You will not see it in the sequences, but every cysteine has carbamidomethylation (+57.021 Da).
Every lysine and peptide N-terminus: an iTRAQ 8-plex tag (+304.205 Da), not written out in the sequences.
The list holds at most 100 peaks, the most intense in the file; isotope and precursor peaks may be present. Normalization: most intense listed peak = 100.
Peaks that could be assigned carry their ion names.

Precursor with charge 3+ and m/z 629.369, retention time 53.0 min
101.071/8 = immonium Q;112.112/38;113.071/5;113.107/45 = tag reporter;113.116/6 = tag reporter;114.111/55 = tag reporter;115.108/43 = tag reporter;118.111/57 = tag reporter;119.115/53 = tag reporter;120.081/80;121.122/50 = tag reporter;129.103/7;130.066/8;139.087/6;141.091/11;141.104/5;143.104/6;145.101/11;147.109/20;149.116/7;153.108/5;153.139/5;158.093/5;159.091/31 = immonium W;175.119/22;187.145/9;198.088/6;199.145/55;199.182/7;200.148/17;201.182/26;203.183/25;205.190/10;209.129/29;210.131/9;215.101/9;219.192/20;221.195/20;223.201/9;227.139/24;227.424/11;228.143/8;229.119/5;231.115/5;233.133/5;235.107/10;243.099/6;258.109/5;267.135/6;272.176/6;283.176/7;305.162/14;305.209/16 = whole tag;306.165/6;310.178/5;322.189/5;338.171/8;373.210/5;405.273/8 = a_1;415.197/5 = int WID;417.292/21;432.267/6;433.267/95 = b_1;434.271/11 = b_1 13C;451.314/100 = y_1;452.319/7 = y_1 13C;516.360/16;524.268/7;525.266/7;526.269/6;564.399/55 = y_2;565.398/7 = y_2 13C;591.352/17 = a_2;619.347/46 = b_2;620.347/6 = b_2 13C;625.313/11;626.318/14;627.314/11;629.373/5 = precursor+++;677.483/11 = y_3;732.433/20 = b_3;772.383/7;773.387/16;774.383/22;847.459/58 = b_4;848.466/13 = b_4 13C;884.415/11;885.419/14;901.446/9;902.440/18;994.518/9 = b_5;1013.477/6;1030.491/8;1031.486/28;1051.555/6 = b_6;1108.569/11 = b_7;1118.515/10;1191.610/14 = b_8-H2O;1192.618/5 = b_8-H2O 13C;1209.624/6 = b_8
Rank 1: QWIDFGGTLIK
Conf.: 0.99
Other possibilities: none
PTMs: only the fixed ones
Share of listed intensity explained: 50%
Bond coverage: 10 of 10
Order not shown by the fragments: none

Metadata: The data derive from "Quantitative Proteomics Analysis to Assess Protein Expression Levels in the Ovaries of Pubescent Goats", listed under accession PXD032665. In terms of species, the sample is from Capra hircus. Sample details: strain: Anhui white goat; material: ovary; itraq mix: prepubertal and pubertal ovaries. The sample was digested using trypsin. Mass spectrometer: Q Exactive HF.